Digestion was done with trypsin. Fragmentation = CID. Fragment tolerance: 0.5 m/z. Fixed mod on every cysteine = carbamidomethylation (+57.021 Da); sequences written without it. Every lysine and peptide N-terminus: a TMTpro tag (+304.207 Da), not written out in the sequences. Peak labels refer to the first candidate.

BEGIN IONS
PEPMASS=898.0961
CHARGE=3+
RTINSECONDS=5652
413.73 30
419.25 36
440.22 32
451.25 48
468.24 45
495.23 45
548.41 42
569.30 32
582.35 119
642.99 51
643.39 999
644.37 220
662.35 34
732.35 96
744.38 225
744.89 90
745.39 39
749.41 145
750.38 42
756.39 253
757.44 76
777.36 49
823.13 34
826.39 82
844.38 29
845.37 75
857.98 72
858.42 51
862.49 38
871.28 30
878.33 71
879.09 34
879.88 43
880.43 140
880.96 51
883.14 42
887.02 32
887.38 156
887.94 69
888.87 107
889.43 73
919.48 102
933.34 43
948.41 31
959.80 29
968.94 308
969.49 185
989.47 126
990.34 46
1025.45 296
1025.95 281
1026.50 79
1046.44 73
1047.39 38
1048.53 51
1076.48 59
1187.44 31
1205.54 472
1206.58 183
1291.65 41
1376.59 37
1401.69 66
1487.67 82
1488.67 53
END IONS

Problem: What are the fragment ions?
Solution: a1 at 440.22, b1 at 468.24, b2 at 582.35, y5 at 643.39, y5 13C at 644.37, b3-NH3 at 662.35, y12 2+ at 744.38, y6 at 756.39, y6 13C at 757.44, b4 at 826.39, b12 2+ at 887.38, y7 at 919.48, b13 2+ at 968.94, b5 at 989.47, b5 13C at 990.34, b14 2+ at 1025.45, y8 at 1048.53, b6 at 1076.48, b7-H2O at 1187.44, b7 at 1205.54, b7 13C at 1206.58, y10 at 1291.65, b9 at 1401.69, y12 at 1487.67, y12 13C at 1488.67

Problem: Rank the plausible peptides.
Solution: YNPM(ox)YSEPVDQEYLPEELR (confidence 99%)